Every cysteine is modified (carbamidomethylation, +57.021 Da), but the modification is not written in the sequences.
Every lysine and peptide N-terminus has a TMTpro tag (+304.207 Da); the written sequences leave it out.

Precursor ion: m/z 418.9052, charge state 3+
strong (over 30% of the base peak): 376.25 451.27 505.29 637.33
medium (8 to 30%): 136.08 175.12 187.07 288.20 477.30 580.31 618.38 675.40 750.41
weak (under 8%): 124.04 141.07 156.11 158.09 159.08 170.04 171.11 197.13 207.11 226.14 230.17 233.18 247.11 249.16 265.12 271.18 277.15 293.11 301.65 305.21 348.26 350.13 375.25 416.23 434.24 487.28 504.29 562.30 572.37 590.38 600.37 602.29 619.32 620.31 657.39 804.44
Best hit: AELGEYIR, probability 0.99
Chemical formula: C50[13C]7H92N12[15N]2O17
Calculated mass: 1253.6940 Da
Precursor mass error: -0.2 ppm
Backbone bonds with an ion: 7 of 7
Source protein: Cytoplasmic dynein 1 heavy chain 1 (Dync1h1, Q9JHU4)
Location: 2510-2517
Measured neutral mass: 1253.694 Da
Order not fixed by the main ion series: none
Peaks accounted for: b2 (505.29), y5 (637.33), y3 (451.27), b1 (376.25), y1 (175.12), Y immonium (136.08), y4 (580.31), a2 (477.30), y2 (288.20), b4 (675.40), y6 (750.41), internal GE (187.07), b3 (618.38), internal GE-CO (159.08), a1 (348.26), intact tag (305.21), internal GEY (350.13), internal YI-CO (249.16), y2-NH3 (271.18), y5-H2O (619.32), y4-H2O (562.30), y3-NH3 (434.24), y1-NH3 (158.09), b5 (804.44), a3 (590.38), b2-H2O (487.28), b4-H2O (657.39), internal YI (277.15), internal LG (171.11), y3 2+ (226.14), internal EY-CO (265.12), y5-NH3 (620.31), b3-H2O (600.37), internal EY (293.11)

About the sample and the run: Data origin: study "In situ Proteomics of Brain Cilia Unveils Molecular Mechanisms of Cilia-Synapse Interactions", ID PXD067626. Taxon: Mus musculus. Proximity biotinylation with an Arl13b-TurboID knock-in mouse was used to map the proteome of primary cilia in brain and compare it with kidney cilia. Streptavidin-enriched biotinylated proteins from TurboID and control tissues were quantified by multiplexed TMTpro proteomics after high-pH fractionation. Recorded for this sample: extract: streptavidin-enriched biotinylated proteins; fraction: fraction 4. Peptides were generated by digestion with trypsin. Fragmentation = HCD.